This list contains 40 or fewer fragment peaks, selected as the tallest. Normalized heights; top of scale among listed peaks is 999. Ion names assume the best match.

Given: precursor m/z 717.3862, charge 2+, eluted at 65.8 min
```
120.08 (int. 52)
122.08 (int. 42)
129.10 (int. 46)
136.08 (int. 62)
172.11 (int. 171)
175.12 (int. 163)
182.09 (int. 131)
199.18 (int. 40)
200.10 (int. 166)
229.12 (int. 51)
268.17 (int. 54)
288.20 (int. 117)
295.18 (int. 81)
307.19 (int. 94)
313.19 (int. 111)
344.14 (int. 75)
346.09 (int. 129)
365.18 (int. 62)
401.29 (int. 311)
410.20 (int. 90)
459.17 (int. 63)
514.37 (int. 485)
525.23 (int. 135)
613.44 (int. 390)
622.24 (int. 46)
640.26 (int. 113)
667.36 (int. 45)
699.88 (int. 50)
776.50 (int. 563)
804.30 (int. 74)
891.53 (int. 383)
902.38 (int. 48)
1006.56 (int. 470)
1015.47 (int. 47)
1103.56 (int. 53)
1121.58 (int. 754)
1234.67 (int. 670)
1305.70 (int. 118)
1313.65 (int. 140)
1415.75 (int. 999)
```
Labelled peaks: 136.08 is immonium Y; 172.11 is a2; 175.12 is y1; 182.09 is b2-H2O; 200.10 is b2; 229.12 is LD internal; 288.20 is y2; 295.18 is b3-H2O; 313.19 is b3; 344.14 is LDD internal; 346.09 is DDD internal; 401.29 is y3; 410.20 is b4-H2O; 459.17 is LDDD internal; 514.37 is y4; 525.23 is b5-H2O; 613.44 is y5; 640.26 is b6-H2O; 776.50 is y6; 804.30 is b7-NH3; 891.53 is y7; 902.38 is b8-H2O; 1006.56 is y8; 1015.47 is b9-H2O; 1103.56 is y9-H2O; 1121.58 is y9; 1234.67 is y10; 1305.70 is y11
Sequence: QALDDDYVILLR
Confidence: secure
Modified residues: none
Chemical formula: C64H104N16O21
Mass error: +1.2 ppm
Cleavages seen: 11 of 11
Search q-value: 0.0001
Precursor neutral mass: 1432.758 Da
Stretches of unproven order: none

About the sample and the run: organism=Staphylococcus aureus. Protease: trypsin. Data acquired on Q Exactive.